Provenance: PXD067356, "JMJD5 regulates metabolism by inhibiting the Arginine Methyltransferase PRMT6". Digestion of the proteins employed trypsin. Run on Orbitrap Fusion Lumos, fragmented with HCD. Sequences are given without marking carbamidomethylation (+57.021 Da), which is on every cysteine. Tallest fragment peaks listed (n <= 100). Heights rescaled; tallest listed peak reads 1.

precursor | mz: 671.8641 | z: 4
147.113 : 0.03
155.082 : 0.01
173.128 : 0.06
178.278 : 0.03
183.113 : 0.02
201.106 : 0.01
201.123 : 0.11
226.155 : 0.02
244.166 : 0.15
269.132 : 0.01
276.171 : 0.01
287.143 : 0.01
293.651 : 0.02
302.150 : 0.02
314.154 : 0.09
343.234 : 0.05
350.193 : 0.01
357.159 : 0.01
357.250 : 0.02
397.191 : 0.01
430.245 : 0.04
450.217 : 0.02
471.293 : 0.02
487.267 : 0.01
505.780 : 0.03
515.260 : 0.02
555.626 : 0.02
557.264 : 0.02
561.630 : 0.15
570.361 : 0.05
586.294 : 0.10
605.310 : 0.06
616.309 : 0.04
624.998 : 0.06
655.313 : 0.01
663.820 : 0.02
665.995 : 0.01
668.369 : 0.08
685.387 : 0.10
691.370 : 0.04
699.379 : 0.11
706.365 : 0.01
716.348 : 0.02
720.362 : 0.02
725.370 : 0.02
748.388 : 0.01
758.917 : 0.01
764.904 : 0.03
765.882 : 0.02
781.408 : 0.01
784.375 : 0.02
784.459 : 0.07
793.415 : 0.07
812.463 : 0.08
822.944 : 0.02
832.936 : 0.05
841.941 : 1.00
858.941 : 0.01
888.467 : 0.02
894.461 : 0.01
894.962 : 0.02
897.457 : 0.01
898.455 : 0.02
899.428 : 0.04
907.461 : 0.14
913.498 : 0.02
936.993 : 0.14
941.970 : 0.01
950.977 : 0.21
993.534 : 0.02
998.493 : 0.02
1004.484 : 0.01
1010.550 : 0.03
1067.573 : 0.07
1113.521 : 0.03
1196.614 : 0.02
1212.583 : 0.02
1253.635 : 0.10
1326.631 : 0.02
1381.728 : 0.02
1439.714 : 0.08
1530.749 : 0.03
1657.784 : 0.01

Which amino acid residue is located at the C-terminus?
Lysine (K).

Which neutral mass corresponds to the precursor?
The neutral mass is 2683.427 Da, from (m/z − 1.00728) × 4.

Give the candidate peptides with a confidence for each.
RETQAILPMQFHSFDRSVVVPVK
Probability correct: 85%
Also possible: RETQAILPMQFHSFDRSVVVVPK (confidence 10%)

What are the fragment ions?
147.11 is y(1), 293.65 is b(5)^2, 343.23 is y(3), 350.19 is b(6)^2, 515.26 is b(4), 586.29 is b(5), 625.00 is y(16)^3, 685.39 is y(12)^2, 699.38 is b(6), 748.39 is b(19)^3, 758.92 is y(13)^2, 781.41 is b(20)^3, 812.46 is b(7), 822.94 is y(14)^2, 888.47 is y(15)^2, 936.99 is y(16)^2, 993.53 is y(17)^2
Likely co-fragmented peptide: ISMPGFKGEGPEVDVNLPK (3+), giving 201.12 is b(2), 244.17 is y(2), 357.25 is y(3), 471.29 is y(4), 570.36 is y(5), 784.46 is y(7), 913.50 is y(8), 1004.48 is b(10), 1010.55 is y(9), 1067.57 is y(10), 1196.61 is y(11), 1253.64 is y(12), 1381.73 is y(13), 1657.78 is b(16)